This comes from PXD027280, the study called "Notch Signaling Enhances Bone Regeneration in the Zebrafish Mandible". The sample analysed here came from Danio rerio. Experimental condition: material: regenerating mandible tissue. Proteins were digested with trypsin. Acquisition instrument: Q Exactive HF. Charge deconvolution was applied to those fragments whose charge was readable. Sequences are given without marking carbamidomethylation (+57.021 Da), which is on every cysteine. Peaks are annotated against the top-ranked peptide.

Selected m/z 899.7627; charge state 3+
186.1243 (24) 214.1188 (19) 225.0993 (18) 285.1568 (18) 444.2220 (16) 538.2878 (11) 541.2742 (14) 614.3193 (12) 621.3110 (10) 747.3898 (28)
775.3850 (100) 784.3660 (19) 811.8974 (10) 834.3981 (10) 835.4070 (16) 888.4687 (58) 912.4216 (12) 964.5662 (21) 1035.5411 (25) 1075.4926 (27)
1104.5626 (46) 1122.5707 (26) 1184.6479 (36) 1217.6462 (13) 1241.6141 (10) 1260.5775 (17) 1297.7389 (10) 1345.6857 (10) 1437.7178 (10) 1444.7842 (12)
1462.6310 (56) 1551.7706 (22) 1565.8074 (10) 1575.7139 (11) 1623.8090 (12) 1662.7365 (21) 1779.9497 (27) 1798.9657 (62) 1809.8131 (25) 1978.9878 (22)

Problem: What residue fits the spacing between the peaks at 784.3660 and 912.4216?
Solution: Here the gap is 128.0556, a match for glutamine (Q) with its residue mass of 128.0586.

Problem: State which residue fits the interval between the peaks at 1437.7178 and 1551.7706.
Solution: gap=114.0528; residue=asparagine (N); residue mass=114.0429

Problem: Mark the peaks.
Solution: y5 (621.3110) | y6 (784.3660) | y7 (912.4216) | y8 (1075.4926) | y10 (1260.5775) | y12 (1462.6310) | y13 (1575.7139) | y14 (1662.7365) | y15 (1809.8131) | b4 (444.2220) | b5 (541.2742) | b7 (775.3850) | b8 (888.4687) | b9 (1035.5411) | b10 (1122.5707) | b13 (1437.7178) | b14 (1551.7706) | b15(2+) (811.8974) | b10-H2O (1104.5626) | b11-H2O (1217.6462) | a7 (747.3898)

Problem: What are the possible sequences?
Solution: RSEAPPHIFSISDNAYQYMLSDR
Assignment confidence: high

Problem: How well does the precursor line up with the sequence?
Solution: Compared with the calculated m/z (899.7624), the error amounts to +0.4 ppm.

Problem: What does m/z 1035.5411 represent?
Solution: For m/z 1035.5411, the assignment is b9: the first 9 residues (RSEAPPHIF), charge 1+.

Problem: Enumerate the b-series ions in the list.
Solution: b4, b5, b7, b8, b9, b10, b13, b14 and b15.

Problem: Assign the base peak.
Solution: The peak at m/z 775.3850 belongs to b7, i.e. the first 7 residues (RSEAPPH), charge 1+.